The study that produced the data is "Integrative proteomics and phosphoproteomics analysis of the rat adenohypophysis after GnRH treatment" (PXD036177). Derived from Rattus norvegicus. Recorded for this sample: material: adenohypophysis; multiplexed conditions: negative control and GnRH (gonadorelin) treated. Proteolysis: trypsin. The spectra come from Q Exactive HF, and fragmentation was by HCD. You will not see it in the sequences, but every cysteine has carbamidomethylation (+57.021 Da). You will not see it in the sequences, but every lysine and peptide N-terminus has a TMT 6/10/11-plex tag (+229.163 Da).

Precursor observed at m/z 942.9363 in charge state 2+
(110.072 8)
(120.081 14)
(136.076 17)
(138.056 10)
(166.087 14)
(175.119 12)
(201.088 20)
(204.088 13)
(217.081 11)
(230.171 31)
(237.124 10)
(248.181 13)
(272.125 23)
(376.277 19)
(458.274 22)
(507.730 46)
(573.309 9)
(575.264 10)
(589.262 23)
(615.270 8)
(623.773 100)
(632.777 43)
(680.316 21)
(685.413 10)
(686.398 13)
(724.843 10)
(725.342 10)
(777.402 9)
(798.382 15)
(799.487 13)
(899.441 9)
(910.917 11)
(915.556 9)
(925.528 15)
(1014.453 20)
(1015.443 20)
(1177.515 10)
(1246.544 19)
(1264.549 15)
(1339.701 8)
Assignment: HMNADTDYSIAEAAF
Certainty: 0.99
Competing matches: none found
Modified residues: only the fixed ones | Chemical formula: C79[13C]4H122N19[15N]O28S | Mass error: +0.9 ppm | Share of listed intensity explained: 67% | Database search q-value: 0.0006 | Protein match: Maltose/maltodextrin-binding periplasmic protein (malE, P0AEX9) | Residues: 229-243
Peak assignments:
(110.072 8) = imm(H)
(120.081 14) = imm(F)
(136.076 17) = imm(Y)
(138.056 10) = n/a
(166.087 14) = y1
(175.119 12) = n/a
(201.088 20) = int(AE)
(204.088 13) = n/a
(217.081 11) = int(DT)
(230.171 31) = tag ion
(237.124 10) = y2
(248.181 13) = n/a
(272.125 23) = int(AEA)
(376.277 19) = n/a
(458.274 22) = n/a
(507.730 46) = b7^2
(573.309 9) = n/a
(575.264 10) = n/a
(589.262 23) = b8^2
(615.270 8) = n/a
(623.773 100) = b9-H2O^2
(632.777 43) = b9^2
(680.316 21) = b10-H2O^2
(685.413 10) = n/a
(686.398 13) = n/a
(724.843 10) = b11^2
(725.342 10) = b11^2+i
(777.402 9) = n/a
(798.382 15) = b5
(799.487 13) = n/a
(899.441 9) = n/a
(910.917 11) = n/a
(915.556 9) = n/a
(925.528 15) = n/a
(1014.453 20) = b7
(1015.443 20) = n/a
(1177.515 10) = b8
(1246.544 19) = b9-H2O
(1264.549 15) = b9
(1339.701 8) = n/a